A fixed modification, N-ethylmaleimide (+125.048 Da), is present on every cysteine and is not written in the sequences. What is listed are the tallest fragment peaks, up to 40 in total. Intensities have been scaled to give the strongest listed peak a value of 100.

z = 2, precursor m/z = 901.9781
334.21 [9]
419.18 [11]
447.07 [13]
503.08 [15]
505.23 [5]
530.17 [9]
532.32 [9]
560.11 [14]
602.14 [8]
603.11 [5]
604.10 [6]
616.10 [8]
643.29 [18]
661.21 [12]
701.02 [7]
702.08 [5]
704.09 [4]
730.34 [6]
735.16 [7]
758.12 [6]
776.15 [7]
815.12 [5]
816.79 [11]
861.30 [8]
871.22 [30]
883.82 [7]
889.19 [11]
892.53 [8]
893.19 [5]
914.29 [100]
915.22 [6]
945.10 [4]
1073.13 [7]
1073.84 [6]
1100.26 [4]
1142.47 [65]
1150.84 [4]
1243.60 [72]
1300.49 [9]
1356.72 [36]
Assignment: LGYILTCPSNLGTGLR, probability 99%
PTMs: only the fixed ones
Chemical formula: C80H131N21O24S
Calculated mass: 1801.9397 Da
Mass error: +1.1 ppm
Matched intensity: 82%
Cleavages seen: 9 of 15
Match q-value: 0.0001
Stretches of unproven order: L1-G2, P8-S9, G12-R16
Ions assigned: 334.21 b3, 419.18 a4, 447.07 b4, 503.08 y5, 532.32 a5, 560.11 b5, 616.10 y6, 643.29 b6-H2O, 661.21 b6, 730.34 y7, 735.16 y13^2, 816.79 y14^2, 861.30 a7, 871.22 b7-H2O, 889.19 b7, 914.29 y9, 915.22 y9 iso1, 1073.13 b9, 1142.47 y10, 1243.60 y11, 1300.49 b11, 1356.72 y12

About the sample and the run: enzyme=trypsin. Fragmentation was carried out by CID, with Orbitrap Fusion Lumos as the instrument. Fragment m/z values are accurate only to about 0.5.